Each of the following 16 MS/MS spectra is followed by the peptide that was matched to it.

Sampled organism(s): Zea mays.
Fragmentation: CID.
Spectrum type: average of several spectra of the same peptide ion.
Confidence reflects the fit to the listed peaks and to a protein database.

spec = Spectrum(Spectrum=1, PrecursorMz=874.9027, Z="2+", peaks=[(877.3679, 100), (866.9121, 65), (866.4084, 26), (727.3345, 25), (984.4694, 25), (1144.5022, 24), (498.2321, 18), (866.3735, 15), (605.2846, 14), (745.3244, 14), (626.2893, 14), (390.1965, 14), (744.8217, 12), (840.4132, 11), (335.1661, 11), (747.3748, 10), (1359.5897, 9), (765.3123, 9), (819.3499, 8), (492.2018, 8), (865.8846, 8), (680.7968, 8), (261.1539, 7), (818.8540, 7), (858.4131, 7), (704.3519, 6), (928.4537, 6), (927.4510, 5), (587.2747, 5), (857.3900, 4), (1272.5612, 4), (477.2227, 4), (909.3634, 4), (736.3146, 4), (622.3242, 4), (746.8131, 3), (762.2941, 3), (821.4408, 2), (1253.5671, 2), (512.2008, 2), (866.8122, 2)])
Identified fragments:
y3 +GMK	335.1661
y4 +Y	498.2321
y5 +Q	626.2893
y6 +T	727.3345
y7 +L	840.4132
y8 +S	927.4510
y9 +G	984.4694
y10 +C[Carbamidomethyl]	1144.5022
y11 +Q	1272.5612
y12 +S	1359.5897
y13++ +E	744.8217
b2 +IF	261.1539
b3 +E	390.1965
b4 +S	477.2227
b5 +Q	605.2846
b6 +C[Carbamidomethyl]	765.3123
b8 +GS	909.3634
y13-NH3++	736.3146
b5-H2O	587.2747
precursor-H2O++	865.8846
precursor-NH3++	866.3735
internal FESQ	492.2018
y13++ isotope	745.3244
y8 isotope	928.4537
Top candidate: IFESQC[Carbamidomethyl]GSLTQYGMK
Est. probability: 99%
Modifications: carbamidomethylation on C6; Molecular formula: C75H117N19O25S2

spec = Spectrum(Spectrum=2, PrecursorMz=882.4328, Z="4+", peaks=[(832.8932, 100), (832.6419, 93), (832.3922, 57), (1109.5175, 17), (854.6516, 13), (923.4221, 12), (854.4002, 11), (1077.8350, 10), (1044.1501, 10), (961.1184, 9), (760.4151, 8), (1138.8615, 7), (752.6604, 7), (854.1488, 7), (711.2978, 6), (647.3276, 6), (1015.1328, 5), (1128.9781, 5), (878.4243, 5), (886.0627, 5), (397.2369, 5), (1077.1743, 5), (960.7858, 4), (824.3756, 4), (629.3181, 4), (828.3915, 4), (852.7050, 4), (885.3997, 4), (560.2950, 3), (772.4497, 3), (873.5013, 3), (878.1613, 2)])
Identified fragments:
y6	711.2978
y7 +L	824.3756
y19+++	752.6604
y23+++	885.3997
y25+++ +LL	960.7858
y26+++ +Y	1015.1328
y27+++ +S	1044.1501
y28+++ +V	1077.1743
y29+++ +P	1109.5175
y29++++	832.3922
y30++++ +S	854.1488
b4	397.2369
b6 +SY	647.3276
b7 +L	760.4151
b8 +L	873.5013
b6-H2O	629.3181
precursor-NH3++++	878.1613
internal PVSYL	560.2950
y29++++ isotope	832.6419
y29++++ 2nd isotope	832.8932
y30++++ isotope	854.4002
y30++++ 2nd isotope	854.6516
precursor-NH3++++ isotope	878.4243
y25+++ isotope	961.1184
Top candidate: ISPVSYLLVEGIPHEDHMNHTSFVLTC[Carbamidomethyl]TSSR
Est. probability: 90%
Modifications: carbamidomethylation on C27; Molecular formula: C154H240N42O49S2

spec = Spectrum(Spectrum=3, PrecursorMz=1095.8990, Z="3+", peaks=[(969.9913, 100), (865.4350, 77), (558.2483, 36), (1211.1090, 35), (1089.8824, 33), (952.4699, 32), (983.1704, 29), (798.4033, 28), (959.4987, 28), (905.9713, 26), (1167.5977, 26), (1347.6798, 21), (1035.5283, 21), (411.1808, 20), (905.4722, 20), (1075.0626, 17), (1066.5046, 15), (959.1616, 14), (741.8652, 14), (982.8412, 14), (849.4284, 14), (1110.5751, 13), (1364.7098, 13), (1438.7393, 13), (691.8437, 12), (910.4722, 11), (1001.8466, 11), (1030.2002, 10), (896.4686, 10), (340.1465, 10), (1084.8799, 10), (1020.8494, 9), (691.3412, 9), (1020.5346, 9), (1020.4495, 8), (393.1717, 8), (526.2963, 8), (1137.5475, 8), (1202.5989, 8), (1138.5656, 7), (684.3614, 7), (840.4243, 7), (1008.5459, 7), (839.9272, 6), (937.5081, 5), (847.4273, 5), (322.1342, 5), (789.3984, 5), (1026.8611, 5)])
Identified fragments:
y3 +GTY	340.1465
y4 +A	411.1808
y5 +F	558.2483
y8 +PPL	865.4350
y9 +S	952.4699
y10 +N	1066.5046
y11 +A	1137.5475
y13 +PL	1347.6798
b10	1167.5977
b12++ +DV	691.3412
b13++ +T	741.8652
b14++ +L	798.4033
b16++ +TL	905.4722
b17++ +E	969.9913
b19++ +PL	1075.0626
b20++ +A	1110.5751
b22++ +NS	1211.1090
b25++ +PPL	1364.7098
y3-H2O	322.1342
y4-H2O	393.1717
y8-H2O	847.4273
b14-H2O++	789.3984
b15-H2O++	839.9272
b15-NH3++	840.4243
b16-H2O++	896.4686
b22-NH3++	1202.5989
precursor-H2O+++	1089.8824
internal PPLFA	526.2963
b12++ isotope	691.8437
b16++ isotope	905.9713
y11 isotope	1138.5656
Top candidate: KVTVQNLC[Carbamidomethyl]SHDVTLTLEPLANSPPLFAGTY
Est. probability: 90%
Modifications: carbamidomethylation on C8; Molecular formula: C147H233N37O46S

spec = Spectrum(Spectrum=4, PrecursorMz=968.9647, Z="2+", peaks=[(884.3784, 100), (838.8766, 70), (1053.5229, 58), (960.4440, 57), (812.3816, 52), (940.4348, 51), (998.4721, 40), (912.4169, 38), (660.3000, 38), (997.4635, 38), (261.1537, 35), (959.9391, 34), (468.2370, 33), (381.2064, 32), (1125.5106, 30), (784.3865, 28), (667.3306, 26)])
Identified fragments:
y3 +YAK	381.2064
y4 +S	468.2370
y6 +AQ	667.3306
y8 +GC[Carbamidomethyl]	884.3784
y9 +I	997.4635
y10 +Q	1125.5106
y12++ +GH	660.3000
y15++ +LED	838.8766
y16++ +F	912.4169
b2 +IF	261.1537
b7	812.3816
b8 +Q	940.4348
b9 +I	1053.5229
a7	784.3865
precursor-H2O++	959.9391
precursor-NH3++	960.4440
y9 isotope	998.4721
Top candidate: IFLEDGHQIGC[Carbamidomethyl]AQSYAK
Est. probability: 99%
Modifications: carbamidomethylation on C11; Molecular formula: C85H129N23O27S

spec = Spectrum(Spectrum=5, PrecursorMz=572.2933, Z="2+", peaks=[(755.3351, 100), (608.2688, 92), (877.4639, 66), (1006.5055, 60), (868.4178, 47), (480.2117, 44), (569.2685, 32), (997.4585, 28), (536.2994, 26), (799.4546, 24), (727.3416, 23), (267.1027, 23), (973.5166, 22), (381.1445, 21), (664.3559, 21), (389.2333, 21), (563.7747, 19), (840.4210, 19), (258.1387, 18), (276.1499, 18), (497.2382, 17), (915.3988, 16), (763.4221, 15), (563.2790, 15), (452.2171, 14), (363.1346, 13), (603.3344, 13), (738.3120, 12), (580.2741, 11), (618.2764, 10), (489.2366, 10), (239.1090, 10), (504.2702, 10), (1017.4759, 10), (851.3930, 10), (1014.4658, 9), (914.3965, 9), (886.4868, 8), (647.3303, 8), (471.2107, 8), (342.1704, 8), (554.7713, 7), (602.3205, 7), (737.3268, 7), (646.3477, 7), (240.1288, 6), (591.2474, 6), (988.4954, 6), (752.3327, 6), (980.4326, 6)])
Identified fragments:
y2 +EK	276.1499
y3 +L	389.2333
y4 +F	536.2994
y5 +Q	664.3559
y6 +V	763.4221
y7 +N	877.4639
y8 +E	1006.5055
b2 +HE	267.1027
b3 +N	381.1445
b4 +V	480.2117
b5 +Q	608.2688
b6 +F	755.3351
b7 +L	868.4178
b8 +E	997.4585
y2-H2O	258.1387
y5-H2O	646.3477
y5-NH3	647.3303
y8-H2O	988.4954
b3-H2O	363.1346
b5-NH3	591.2474
b6-H2O	737.3268
b6-NH3	738.3120
b7-NH3	851.3930
b8-NH3	980.4326
a2	239.1090
a4	452.2171
a5	580.2741
a6	727.3416
a7	840.4210
precursor-H2O++	563.2790
precursor-NH3++	563.7747
internal NVQ	342.1704
internal ENVQ	471.2107
internal NVQF	489.2366
Top candidate: HENVQFLEK
Est. probability: 99%
Modifications: none; Molecular formula: C51H78N14O16

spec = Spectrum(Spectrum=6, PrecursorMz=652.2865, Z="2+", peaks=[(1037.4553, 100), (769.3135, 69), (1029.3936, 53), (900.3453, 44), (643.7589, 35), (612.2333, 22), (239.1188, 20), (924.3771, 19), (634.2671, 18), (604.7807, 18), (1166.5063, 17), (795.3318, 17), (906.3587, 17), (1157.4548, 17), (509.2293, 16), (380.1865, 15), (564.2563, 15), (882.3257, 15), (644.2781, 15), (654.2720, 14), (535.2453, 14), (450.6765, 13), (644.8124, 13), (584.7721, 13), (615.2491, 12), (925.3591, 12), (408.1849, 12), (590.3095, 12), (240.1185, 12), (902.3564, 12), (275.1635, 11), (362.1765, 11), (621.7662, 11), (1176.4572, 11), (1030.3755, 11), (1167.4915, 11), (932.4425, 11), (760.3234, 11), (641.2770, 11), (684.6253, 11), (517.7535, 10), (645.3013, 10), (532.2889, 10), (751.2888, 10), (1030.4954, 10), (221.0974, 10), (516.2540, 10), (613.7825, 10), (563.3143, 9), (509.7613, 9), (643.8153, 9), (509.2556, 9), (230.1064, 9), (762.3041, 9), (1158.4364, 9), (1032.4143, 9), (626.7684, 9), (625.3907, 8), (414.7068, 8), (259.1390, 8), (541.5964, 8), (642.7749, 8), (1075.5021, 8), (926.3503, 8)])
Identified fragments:
y2 +QK	275.1635
y4 +ME	535.2453
y6 +ME	795.3318
y7 +E	924.3771
y8 +L	1037.4553
y9 +E	1166.5063
b3 +HEL	380.1865
b4 +E	509.2293
b6 +ME	769.3135
b7 +M	900.3453
b7++	450.6765
b8 +E	1029.3936
b9 +Q	1157.4548
y7-H2O	906.3587
b3-H2O	362.1765
b6-H2O	751.2888
b7-H2O	882.3257
a2	239.1188
precursor-NH3++	643.7589
y9 isotope	1167.4915
Top candidate: HELEMEMEQK
Est. probability: 99%
Modifications: none; Molecular formula: C53H86N14O20S2

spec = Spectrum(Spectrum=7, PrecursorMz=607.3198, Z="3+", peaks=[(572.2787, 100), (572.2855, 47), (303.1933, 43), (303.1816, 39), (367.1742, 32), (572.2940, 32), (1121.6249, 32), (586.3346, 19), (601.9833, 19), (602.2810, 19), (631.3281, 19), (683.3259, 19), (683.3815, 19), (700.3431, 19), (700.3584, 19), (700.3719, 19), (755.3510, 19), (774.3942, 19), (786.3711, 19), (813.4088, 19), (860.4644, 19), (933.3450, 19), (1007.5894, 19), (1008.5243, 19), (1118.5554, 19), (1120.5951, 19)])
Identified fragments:
y2 +QR	303.1816
y5 +PGD	572.2787
y6 +Q	700.3431
y7 +L	813.4088
y10 +GTF	1118.5554
b8	860.4644
b10 +FL	1120.5951
y6-NH3	683.3259
Top candidate: KLPHPEGTFLQPGDQR
Est. probability: 90%
Modifications: none; Molecular formula: C81H126N24O24

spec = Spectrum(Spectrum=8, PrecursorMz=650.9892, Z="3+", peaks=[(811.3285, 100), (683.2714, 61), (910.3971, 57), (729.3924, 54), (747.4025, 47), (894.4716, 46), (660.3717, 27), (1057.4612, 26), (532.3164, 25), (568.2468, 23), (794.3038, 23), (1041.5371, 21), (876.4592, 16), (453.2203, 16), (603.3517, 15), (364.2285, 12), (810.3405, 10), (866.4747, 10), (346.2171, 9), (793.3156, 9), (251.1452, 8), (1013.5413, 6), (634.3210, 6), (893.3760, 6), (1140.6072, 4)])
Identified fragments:
y3 +MFR	453.2203
y4 +D	568.2468
y5 +N[Deamidated]	683.2714
y6 +Q	811.3285
y7 +V	910.3971
y8 +F	1057.4612
b2 +HL	251.1452
b3 +L	364.2285
b5 +PA	532.3164
b6 +A	603.3517
b7 +G	660.3717
b8 +S	747.4025
b9 +F	894.4716
b10 +F	1041.5371
b11 +V	1140.6072
y6-H2O	793.3156
y6-NH3	794.3038
y7-NH3	893.3760
b3-H2O	346.2171
b8-H2O	729.3924
b9-H2O	876.4592
a9	866.4747
a10	1013.5413
Top candidate: HLLPAAGSFFVQN[Deamidated]DMFR
Est. probability: 99%
Modifications: deamidation on N13; Molecular formula: C90H131N23O24S

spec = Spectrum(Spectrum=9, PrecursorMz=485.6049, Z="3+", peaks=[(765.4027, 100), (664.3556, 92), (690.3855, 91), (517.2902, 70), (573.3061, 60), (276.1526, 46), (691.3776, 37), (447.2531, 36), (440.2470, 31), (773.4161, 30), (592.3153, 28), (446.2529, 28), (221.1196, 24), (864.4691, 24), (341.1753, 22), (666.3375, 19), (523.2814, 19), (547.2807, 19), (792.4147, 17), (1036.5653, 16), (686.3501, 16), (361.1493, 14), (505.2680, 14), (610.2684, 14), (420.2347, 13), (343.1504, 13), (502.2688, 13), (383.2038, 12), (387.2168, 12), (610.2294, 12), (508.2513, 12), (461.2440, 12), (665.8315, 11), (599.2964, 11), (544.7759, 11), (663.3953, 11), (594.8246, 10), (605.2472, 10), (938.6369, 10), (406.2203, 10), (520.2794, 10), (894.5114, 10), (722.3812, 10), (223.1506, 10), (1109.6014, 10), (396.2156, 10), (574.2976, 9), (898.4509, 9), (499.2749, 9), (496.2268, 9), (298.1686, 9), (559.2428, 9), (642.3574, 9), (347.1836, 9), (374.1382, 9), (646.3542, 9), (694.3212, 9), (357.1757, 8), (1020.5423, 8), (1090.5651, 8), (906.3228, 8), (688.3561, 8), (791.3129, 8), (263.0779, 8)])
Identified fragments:
y2 +EK	276.1526
y3 +A	347.1836
y4 +V	446.2529
y5 +A	517.2902
y6 +F	664.3556
y7 +T	765.4027
y7++	383.2038
y8 +V	864.4691
b5	520.2794
b7 +AV	690.3855
b8++ +T	396.2156
b10++ +FA	505.2680
y5-H2O	499.2749
b5-H2O	502.2688
b6-H2O	573.3061
b8-H2O	773.4161
b8-H2O++	387.2168
a2	223.1506
internal PATA	341.1753
internal PATAV	440.2470
b7 isotope	691.3776
Top candidate: IHPATAVTFAVAEK
Est. probability: 99%
Modifications: none; Molecular formula: C67H107N17O19

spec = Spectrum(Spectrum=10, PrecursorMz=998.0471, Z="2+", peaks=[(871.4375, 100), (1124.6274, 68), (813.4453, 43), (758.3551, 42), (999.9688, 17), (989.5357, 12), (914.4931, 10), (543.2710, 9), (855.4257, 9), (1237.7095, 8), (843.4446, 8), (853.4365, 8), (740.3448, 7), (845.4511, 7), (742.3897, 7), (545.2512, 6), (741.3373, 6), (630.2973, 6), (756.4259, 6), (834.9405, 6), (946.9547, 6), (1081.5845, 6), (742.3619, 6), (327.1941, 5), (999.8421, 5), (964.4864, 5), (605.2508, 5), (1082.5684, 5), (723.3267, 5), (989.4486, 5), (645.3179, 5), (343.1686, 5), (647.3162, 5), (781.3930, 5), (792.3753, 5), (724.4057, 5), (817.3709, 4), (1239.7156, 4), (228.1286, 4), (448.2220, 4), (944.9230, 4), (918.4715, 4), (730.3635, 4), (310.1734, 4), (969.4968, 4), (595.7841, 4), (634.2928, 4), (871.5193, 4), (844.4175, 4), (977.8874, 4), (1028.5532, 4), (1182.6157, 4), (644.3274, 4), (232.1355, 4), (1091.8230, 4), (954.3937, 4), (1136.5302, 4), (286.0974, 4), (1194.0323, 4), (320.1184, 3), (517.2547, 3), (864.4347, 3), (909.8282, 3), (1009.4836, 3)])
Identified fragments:
y2 +GR	232.1355
y7	756.4259
y8 +G	813.4453
y9 +T	914.4931
y11 +PL	1124.6274
y12 +I	1237.7095
y16++	834.9405
b2 +IN	228.1286
b3 +V	327.1941
b5 +TD	543.2710
b6 +S	630.2973
b7 +Q	758.3551
b8 +I	871.4375
b10 +PL	1081.5845
b11 +T	1182.6157
b3-NH3	310.1734
b7-H2O	740.3448
b7-NH3	741.3373
b8-H2O	853.4365
a7	730.3635
a8	843.4446
Top candidate: INVTDSQIPLTGPNSIIGR
Est. probability: 99%
Modifications: none; Molecular formula: C86H147N25O29

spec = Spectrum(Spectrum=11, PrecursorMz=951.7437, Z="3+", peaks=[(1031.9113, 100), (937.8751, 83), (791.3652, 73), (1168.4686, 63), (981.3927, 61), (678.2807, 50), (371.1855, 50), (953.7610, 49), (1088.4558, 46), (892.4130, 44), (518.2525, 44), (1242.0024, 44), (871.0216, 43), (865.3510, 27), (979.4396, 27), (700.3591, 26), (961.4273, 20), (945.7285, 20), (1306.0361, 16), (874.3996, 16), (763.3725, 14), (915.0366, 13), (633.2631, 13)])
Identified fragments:
y15++	937.8751
y16++ +S	981.3927
y17++ +T	1031.9113
y18++ +I	1088.4558
y19++ +C[Carbamidomethyl]	1168.4686
y20++ +F	1242.0024
y21++ +Q	1306.0361
y21+++	871.0216
b3 +IEQ	371.1855
b4 +F	518.2525
b5 +C[Carbamidomethyl]	678.2807
b6 +I	791.3652
b7 +T	892.4130
b8 +S	979.4396
b7-H2O	874.3996
b8-H2O	961.4273
a6	763.3725
precursor-H2O+++	945.7285
Top candidate: IEQFC[Carbamidomethyl]ITSPNDNDSWEMHEEMLK
Est. probability: 90%
Modifications: carbamidomethylation on C5; Molecular formula: C121H181N31O43S3

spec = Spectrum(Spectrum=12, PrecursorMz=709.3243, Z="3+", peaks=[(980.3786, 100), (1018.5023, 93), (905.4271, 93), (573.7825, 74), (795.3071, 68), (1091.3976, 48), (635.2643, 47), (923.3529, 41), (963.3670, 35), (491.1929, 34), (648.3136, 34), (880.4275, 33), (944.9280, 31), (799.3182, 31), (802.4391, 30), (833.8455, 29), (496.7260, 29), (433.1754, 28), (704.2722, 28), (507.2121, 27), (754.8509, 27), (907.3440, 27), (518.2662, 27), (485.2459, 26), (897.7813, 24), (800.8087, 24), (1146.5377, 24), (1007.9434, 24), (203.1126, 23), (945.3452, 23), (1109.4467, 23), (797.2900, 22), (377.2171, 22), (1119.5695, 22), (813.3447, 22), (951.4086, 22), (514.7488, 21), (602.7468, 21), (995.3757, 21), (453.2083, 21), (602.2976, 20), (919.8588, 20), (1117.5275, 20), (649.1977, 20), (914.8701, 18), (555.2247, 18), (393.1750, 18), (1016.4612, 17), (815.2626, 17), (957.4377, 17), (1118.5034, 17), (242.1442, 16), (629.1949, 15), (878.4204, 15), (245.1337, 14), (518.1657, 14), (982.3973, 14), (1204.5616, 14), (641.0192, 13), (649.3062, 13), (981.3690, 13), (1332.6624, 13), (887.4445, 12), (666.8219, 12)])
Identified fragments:
y3 +DMK	393.1750
y4 +N	507.2121
y5 +Q	635.2643
y6 +C[Carbamidomethyl]	795.3071
y7 +Q	923.3529
y8 +G	980.3786
b4	485.2459
b5 +Y	648.3136
b7 +WA	905.4271
b7++	453.2083
b8 +L	1018.5023
b9 +Q	1146.5377
b9++	573.7825
b10++ +G	602.2976
y8-NH3	963.3670
y9-NH3	1091.3976
y10-NH3++	602.7468
b7-H2O	887.4445
internal LQ	242.1442
internal C[Carbamidomethyl]QND	518.1657
b5 isotope	649.3062
y8 isotope	981.3690
Top candidate: ISFHYWALQGQC[Carbamidomethyl]QNDMK
Est. probability: 99%
Modifications: carbamidomethylation on C12; Molecular formula: C94H136N26O27S2

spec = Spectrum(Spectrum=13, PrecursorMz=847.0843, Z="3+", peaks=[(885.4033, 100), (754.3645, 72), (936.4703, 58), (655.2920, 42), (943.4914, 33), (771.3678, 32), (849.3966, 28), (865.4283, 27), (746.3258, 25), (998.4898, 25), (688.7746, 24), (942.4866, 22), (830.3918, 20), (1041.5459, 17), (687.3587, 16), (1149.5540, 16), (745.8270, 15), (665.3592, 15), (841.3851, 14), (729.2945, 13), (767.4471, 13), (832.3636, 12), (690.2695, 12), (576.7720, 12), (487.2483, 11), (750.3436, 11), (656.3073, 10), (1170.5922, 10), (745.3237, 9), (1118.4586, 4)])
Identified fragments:
y5	655.2920
y6 +V	754.3645
y7 +M	885.4033
y8 +I	998.4898
b4	487.2483
b8	942.4866
b9 +V	1041.5459
b10 +E	1170.5922
precursor-NH3+++	841.3851
Top candidate: IEFPDLNLVEENQIMVSEYTR
Est. probability: 90%
Modifications: none; Molecular formula: C112H175N27O38S

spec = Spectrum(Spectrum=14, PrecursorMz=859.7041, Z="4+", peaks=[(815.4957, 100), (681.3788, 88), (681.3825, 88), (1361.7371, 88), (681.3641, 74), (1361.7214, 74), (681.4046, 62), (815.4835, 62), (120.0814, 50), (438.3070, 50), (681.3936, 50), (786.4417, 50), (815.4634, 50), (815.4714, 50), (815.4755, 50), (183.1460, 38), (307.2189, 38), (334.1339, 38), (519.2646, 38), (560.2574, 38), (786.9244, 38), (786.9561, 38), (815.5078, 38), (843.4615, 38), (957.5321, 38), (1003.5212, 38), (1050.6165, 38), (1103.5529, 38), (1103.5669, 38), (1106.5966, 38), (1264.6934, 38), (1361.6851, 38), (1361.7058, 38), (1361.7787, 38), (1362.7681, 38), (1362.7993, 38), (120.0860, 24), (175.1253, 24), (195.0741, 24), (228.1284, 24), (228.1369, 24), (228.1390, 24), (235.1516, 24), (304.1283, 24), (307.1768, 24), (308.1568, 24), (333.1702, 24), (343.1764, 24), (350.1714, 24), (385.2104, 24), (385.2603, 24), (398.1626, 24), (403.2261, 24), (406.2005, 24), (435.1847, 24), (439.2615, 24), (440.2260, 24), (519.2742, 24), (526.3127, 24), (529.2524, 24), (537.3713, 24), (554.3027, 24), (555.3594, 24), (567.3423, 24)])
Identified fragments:
y1 +R	175.1253
y3 +LP	385.2603
y5 +AV	555.3594
y7 +PY	815.4755
y10 +GPH	1106.5966
y12 +AS	1264.6934
y13 +P	1361.7371
y13++	681.3641
y15++ +PL	786.4417
y16++ +N	843.4615
y18++ +DL	957.5321
b4	438.3070
b5 +E	567.3423
b9	1003.5212
b3-H2O	307.2189
b6-NH3++	333.1702
internal TTF	350.1714
internal TVTT	403.2261
internal TFAD	435.1847
internal PVLE	439.2615
immonium F	120.0814
y15++ isotope	786.9561
Top candidate: KPVLEDGYTVTTFADLNPLPASGPHPYAVLPR
Est. probability: 90%
Modifications: none; Molecular formula: C159H243N39O46

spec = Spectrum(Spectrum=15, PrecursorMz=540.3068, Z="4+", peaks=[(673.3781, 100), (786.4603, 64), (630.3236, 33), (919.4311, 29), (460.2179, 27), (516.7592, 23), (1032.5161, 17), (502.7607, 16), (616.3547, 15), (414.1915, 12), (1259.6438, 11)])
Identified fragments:
y5	616.3547
y6 +G	673.3781
y7 +L	786.4603
b8	919.4311
b8++	460.2179
b9 +I	1032.5161
b9++	516.7592
b12 +LGG	1259.6438
b12++	630.3236
internal GQEV	414.1915
Top candidate: KEHPPVC[Carbamidomethyl]AILGGILGQEVIK
Est. probability: 90%
Modifications: carbamidomethylation on C7; Molecular formula: C97H164N26O27S

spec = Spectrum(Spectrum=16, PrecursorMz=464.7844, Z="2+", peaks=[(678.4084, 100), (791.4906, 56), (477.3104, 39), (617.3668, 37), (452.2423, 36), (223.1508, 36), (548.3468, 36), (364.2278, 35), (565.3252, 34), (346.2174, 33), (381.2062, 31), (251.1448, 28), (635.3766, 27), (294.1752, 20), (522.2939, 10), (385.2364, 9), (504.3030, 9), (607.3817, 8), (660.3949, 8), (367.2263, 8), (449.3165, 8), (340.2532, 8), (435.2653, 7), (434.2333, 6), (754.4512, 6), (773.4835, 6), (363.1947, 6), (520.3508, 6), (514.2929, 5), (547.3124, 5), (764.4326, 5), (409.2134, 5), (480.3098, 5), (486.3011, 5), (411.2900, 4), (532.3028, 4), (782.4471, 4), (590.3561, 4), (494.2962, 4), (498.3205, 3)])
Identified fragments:
y2 +FK	294.1752
y3 +S	381.2062
y4 +A	452.2423
y5 +L	565.3252
y6 +L	678.4084
y7 +I	791.4906
b2 +HI	251.1448
b3 +L	364.2278
b4 +L	477.3104
b5 +A	548.3468
b6 +S	635.3766
b7 +F	782.4471
y3-H2O	363.1947
y4-H2O	434.2333
y5-H2O	547.3124
y6-H2O	660.3949
y7-H2O	773.4835
b3-H2O	346.2174
b6-H2O	617.3668
b7-H2O	764.4326
a2	223.1508
a4	449.3165
a5	520.3508
a6	607.3817
a7	754.4512
internal ILL	340.2532
internal LLAS	385.2364
internal ILLA	411.2900
Top candidate: HILLASFK
Est. probability: 99%
Modifications: none; Molecular formula: C45H73N11O10